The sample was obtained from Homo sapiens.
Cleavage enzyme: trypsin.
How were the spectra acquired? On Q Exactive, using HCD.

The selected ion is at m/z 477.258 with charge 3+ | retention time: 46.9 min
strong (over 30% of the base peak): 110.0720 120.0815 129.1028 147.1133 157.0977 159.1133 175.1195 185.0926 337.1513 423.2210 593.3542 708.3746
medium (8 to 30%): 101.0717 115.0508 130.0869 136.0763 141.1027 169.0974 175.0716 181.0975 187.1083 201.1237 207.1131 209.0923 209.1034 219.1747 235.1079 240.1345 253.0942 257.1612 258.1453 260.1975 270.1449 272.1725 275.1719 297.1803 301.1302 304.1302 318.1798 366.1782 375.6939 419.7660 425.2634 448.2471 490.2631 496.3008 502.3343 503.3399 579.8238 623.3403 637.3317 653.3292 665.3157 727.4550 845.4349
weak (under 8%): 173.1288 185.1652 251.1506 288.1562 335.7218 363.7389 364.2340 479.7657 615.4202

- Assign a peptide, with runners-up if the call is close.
  SPSSLLHDPALHR [99%]

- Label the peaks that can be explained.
  175.12	y1
425.26	y3
496.30	y4
593.35	y5
297.18	y5(2+)
708.37	y6
845.43	y7
423.22	y7(2+)
479.77	y8(2+)
579.82	y10(2+)
623.34	y11(2+)
448.25	y12(3+)
185.09	b2
157.10	a2
141.10	internal PA-CO
169.10	internal PA
173.13	internal SL-CO
175.07	internal SS
201.12	internal SL
251.15	internal LH
253.09	internal HD
270.14	internal SSL-H2O
288.16	internal SSL
364.23	internal LLH
366.18	internal LHD
110.07	immonium H